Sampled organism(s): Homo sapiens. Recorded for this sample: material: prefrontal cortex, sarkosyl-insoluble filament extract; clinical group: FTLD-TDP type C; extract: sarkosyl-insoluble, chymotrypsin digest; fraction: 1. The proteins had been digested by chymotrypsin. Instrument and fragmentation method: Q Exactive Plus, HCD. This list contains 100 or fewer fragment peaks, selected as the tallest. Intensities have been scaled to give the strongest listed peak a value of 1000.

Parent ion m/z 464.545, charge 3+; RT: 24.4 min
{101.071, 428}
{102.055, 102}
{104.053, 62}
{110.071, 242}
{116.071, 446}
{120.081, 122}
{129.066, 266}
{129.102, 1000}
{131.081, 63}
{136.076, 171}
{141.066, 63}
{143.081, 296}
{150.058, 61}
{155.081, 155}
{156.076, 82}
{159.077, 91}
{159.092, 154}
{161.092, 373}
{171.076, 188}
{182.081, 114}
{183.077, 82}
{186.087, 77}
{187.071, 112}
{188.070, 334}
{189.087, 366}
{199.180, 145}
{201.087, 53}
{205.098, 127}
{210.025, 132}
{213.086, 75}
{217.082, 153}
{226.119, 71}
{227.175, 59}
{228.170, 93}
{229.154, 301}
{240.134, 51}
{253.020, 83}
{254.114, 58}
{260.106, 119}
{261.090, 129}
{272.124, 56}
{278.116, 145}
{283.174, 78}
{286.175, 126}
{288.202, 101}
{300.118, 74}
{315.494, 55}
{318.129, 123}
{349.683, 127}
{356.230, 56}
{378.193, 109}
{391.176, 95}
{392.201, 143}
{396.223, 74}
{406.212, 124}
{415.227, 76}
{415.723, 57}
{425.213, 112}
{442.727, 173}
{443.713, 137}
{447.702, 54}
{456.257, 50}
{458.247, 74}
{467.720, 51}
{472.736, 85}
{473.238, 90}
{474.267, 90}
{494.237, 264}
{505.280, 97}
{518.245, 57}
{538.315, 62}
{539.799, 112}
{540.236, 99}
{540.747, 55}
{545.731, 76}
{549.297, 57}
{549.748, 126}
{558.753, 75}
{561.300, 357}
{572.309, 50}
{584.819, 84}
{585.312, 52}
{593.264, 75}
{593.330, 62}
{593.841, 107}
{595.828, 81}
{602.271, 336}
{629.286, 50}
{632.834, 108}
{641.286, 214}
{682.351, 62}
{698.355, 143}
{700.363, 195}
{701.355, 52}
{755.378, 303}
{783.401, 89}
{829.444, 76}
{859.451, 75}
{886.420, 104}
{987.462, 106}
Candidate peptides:
  STSETMGHSADRL [0.99]
Modifications: none
Calculated monoisotopic mass: 1390.6147 Da
Bonds covered: 9 of 12
Source protein: Trifunctional enzyme subunit beta, mitochondrial (HADHB, P55084)
Position in protein: 218-230
Protein's organism: Homo sapiens
Order not shown by the fragments: S1-T2, A10-D11, R12-L13
Fragment matches:
161.092,a2
189.087,b2
561.300,y5
602.271,y11²⁺
755.378,y7
494.237,y9²⁺
110.071,Imm-H
171.076,b2-H2O
698.355,y6
443.713,y8²⁺
349.683,y6²⁺
549.748,y10-H2O²⁺
318.129,int TSE
378.193,y7²⁺
987.462,y9
886.420,y8
102.055,Imm-E
288.202,y2
474.267,y4
558.753,y10²⁺
593.264,y11-H2O²⁺
300.118,int TSE-H2O
104.053,Imm-M
456.257,y4-H2O